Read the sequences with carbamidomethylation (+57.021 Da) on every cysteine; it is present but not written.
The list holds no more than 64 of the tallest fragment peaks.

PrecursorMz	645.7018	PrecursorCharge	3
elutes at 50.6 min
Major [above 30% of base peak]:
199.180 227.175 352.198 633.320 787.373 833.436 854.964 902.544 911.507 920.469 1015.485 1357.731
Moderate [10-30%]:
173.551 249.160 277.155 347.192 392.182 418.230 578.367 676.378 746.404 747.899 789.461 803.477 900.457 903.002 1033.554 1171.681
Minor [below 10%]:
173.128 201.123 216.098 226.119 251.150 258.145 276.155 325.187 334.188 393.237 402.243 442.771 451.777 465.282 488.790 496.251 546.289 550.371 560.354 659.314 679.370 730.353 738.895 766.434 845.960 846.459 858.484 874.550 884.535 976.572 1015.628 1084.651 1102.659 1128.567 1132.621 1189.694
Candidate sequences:
1. ILTIHPQVLSSLSQAAEK, probability 0.99
Modified residues: none | Monoisotopic mass: 1934.0837 Da | Share of listed intensity explained: 77% | Cleavages seen: 14 of 17 | Protein match: E3 ubiquitin-protein ligase RNF213 (Rnf213, E9Q555) | Location: 3781-3798 | Species: Mus musculus
Annotated peaks: 854.96 is y16^2+, 199.18 is a2, 920.47 is y9, 633.32 is y6, 911.51 is y17^2+, 1357.73 is y13, 902.54 is b8, 352.20 is internal TIH, 227.18 is b2, 833.44 is y8, 747.90 is y14^2+, 746.40 is y7, 1033.55 is y10, 803.48 is b7, 418.23 is y4, 903.00 is y17-NH3^2+, 578.37 is b5, 1171.68 is b11-H2O, 347.19 is y3, 679.37 is y13^2+, 1015.63 is b9, 451.78 is b8^2+, 738.90 is y14-H2O^2+, 546.29 is y5, 465.28 is internal LTIH, 442.77 is b8-H2O^2+, 846.46 is y16-NH3^2+, 1132.62 is y11, 276.16 is y2, 845.96 is y16-H2O^2+, 325.19 is internal PQV, 201.12 is internal LS, 1189.69 is b11, 874.55 is a8, 884.54 is b8-H2O, 226.12 is internal PQ, 393.24 is b7-H2O^2+, 173.13 is internal LS-CO, 402.24 is b7^2+, 1084.65 is b10-H2O, 1102.66 is b10, 550.37 is a5, 251.15 is internal IH, 334.19 is internal TIH-H2O, 216.10 is internal SQ, 258.15 is y2-H2O, 560.35 is b5-H2O

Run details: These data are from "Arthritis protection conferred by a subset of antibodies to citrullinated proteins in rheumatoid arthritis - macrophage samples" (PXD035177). Biological source: Mus musculus. Enzyme used for proteolysis: trypsin. Run on Orbitrap Fusion Lumos, fragmented with HCD.